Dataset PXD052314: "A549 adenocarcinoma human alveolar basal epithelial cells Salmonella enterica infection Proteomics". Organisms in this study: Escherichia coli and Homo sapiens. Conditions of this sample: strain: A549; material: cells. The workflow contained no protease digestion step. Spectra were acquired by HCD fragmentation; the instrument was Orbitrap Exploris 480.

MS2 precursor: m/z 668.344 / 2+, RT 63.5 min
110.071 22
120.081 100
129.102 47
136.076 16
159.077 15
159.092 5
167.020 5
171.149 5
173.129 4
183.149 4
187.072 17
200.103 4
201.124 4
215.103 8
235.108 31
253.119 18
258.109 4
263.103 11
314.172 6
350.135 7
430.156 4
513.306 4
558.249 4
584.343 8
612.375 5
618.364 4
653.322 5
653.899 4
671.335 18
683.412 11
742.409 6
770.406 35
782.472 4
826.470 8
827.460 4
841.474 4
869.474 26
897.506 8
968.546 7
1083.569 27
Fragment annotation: y2+ = 253.119 | b2+ = 187.072 | b3+ = 258.109 | b5+ = 430.156 | b6+ = 558.249 | b7+ = 671.335 | b8+ = 770.406 | b9+ = 869.474 | b10+ = 968.546 | b11+ = 1083.569 | y2-H2O+ = 235.108 | y3-H2O+ = 350.135 | b7-H2O+ = 653.322 | a2+ = 159.077 | a8+ = 742.409 | a9+ = 841.474 | int AAG = 200.103 | int VD = 215.103 | int DF = 263.103 | int VVD = 314.172 | imm(F) = 120.081
Candidate sequences:
1) DAAGDKLVVVDFS (prob. 99%)
PTMs: none
Monoisotopic mass: 1334.6718 Da
Matched intensity: 68%
Bond coverage: 9 of 12
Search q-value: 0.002